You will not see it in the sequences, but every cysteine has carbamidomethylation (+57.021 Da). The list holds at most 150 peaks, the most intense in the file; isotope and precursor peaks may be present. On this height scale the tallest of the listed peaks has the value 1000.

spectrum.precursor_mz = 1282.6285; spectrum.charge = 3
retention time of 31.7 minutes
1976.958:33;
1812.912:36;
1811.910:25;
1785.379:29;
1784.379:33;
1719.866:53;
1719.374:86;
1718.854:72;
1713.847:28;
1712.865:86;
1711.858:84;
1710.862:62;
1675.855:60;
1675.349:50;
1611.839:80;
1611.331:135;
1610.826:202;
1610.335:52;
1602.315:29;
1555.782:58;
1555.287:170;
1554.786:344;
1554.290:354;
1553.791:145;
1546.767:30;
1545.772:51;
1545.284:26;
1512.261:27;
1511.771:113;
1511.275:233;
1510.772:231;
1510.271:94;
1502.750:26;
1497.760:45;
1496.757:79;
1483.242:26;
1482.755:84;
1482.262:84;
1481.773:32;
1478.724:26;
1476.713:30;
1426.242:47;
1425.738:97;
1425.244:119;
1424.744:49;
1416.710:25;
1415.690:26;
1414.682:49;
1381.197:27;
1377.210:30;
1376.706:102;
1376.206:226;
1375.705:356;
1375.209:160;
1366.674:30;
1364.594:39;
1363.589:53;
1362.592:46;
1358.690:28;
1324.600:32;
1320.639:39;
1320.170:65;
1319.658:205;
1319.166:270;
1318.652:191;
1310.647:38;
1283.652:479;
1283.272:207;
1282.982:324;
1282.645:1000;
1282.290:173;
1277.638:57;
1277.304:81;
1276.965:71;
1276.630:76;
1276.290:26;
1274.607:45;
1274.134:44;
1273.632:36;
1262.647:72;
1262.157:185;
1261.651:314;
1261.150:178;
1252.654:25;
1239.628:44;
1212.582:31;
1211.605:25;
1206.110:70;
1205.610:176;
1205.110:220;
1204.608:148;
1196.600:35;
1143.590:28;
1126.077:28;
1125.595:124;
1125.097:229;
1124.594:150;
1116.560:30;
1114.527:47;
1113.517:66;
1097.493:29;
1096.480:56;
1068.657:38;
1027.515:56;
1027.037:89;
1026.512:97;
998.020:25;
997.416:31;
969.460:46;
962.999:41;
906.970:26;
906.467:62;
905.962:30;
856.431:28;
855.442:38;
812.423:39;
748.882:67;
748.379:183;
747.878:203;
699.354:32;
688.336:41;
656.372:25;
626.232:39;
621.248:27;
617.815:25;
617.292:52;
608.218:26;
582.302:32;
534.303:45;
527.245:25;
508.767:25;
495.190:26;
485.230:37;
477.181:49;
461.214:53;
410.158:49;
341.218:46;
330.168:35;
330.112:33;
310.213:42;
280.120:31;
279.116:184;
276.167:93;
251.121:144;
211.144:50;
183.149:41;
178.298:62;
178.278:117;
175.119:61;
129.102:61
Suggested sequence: no reliable match
Neutral mass: 3844.864 Da

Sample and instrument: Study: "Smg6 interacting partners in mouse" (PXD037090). Sample: Mus musculus. Experimental condition: material: chromatoid body from testis; genotype: Smg6 germ-cell conditional knockout (Ngn3-Cre); extract: DDX4 immunoprecipitation (chromatoid body isolation). The digest was prepared with trypsin. Mass spectrometer: LTQ Orbitrap Elite. Fragmentation method: HCD.